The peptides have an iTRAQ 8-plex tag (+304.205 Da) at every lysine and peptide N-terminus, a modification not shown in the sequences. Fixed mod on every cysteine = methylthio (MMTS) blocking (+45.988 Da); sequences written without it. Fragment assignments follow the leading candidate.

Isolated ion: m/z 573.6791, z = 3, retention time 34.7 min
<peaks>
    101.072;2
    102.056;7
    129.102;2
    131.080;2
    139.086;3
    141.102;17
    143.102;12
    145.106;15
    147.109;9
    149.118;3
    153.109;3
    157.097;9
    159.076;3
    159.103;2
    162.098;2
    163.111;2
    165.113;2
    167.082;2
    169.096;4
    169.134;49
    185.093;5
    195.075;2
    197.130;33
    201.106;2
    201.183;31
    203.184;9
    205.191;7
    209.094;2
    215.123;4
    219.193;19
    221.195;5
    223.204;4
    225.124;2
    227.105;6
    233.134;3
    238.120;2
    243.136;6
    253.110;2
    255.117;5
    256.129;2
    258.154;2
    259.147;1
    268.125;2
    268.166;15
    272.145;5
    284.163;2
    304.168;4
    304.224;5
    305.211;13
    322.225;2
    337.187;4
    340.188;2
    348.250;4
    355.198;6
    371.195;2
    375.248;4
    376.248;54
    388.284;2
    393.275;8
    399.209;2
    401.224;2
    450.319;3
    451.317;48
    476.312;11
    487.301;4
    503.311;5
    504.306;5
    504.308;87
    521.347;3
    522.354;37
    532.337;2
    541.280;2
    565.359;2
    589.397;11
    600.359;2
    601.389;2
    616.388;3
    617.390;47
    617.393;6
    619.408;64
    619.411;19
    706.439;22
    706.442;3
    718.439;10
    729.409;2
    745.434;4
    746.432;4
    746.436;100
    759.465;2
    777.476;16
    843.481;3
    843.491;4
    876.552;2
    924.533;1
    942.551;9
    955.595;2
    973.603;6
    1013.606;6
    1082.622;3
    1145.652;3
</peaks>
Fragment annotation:
451.317 y1+ +K
522.354 y2+ +A
619.408 y3+ +P
706.439 y4+ +S
777.476 y5+ +A
876.552 y6+ +V
973.603 y7+ +P
487.301 y7++
376.248 b1+ +A
504.308 b2+ +Q
617.393 b3+ +L
746.436 b4+ +E
843.491 b5+ +P
942.551 b6+ +V
1013.606 b7+ +A
759.465 y5-H2O+
955.595 y7-H2O+
600.359 b3-NH3+
729.409 b4-NH3+
924.533 b6-H2O+
1082.622 b8-H2O+
348.250 a1+
476.312 a2+
589.397 a3+
718.439 a4+
131.080 internal-AS-CO
141.102 internal-PA-CO
157.097 internal-SP-CO
159.076 internal-AS
167.082 internal-SP-H2O
169.096 internal-PA
169.134 internal-PV-CO
185.093 internal-SP
197.130 internal-PV
225.124 internal-LE-H2O
238.120 internal-ASP-H2O
243.136 internal-LE
256.129 internal-ASP
268.166 internal-PVA
340.188 internal-LEP
355.198 internal-PVAS
371.195 internal-QLE
101.072 immonium Q
102.056 immonium E
305.211 tag ion
Peptide matches:
* AQLEPVASPAK (99%)
Calculated mass: 1718.0188 Da; Precursor error: -1.9 ppm; Explained intensity: 69%; Backbone bonds with an ion: 10 of 10; Protein match: Plectin (PLEC, Q15149); Protein positions: 1428-1438; Order not shown by the fragments: none

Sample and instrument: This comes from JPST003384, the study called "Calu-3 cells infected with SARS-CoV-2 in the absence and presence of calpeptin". Sample source (organism): Homo sapiens. The sample: strain: Calu-3; material: cells. The protease used was trypsin. Instrument of acquisition: TripleTOF 5600.